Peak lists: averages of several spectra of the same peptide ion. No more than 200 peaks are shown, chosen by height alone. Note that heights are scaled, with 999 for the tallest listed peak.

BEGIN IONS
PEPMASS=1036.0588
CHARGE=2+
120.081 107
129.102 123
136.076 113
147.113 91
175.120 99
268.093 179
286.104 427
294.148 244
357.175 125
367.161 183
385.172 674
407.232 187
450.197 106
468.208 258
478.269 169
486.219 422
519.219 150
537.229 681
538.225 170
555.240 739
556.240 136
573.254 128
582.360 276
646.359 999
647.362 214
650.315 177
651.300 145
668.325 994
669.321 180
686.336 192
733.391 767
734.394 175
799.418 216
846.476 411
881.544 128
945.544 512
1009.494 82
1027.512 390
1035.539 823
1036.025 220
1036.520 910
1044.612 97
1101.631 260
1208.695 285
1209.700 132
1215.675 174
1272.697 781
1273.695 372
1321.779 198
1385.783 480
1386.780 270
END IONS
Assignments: y1-H2O (129.102), y1 (147.113), b2-H2O (268.093), b2 (286.104), y2 (294.148), a3 (357.175), b3-H2O (367.161), b3 (385.172), y3 (407.232), b4-H2O (468.208), y4 (478.269), b4 (486.219), b5-H2O (555.240), b5-H2O isotope (556.240), b5 (573.254), y6-CH4SO (582.360), y6 (646.359), y6 isotope (647.362), b6-H2O (668.325), b6-H2O isotope (669.321), b6 (686.336), y7 (733.391), y7 isotope (734.394), b7 (799.418), y8 (846.476), y9-CH4SO (881.544), y9 (945.544), b10-H2O (1009.494), b10 (1027.512), y10 (1044.612), y11 (1101.631), y13-CH4SO (1208.695), y13-CH4SO isotope (1209.700), y12 (1215.675), y13 (1272.697), y13 isotope (1273.695), y14-CH4SO (1321.779), y14 (1385.783), y14 isotope (1386.780)
Putative peptide: [Acetyl]-ENVTSIIGNGVVLSPAALM[Oxidation]K, 0.99
Molecular formula: C90H155N23O30S; Taxon: Escherichia coli; Stretches of unproven order: E1-N2, P15-A16

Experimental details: In terms of species, the sample is from Escherichia coli. Fragmentation type: HCD.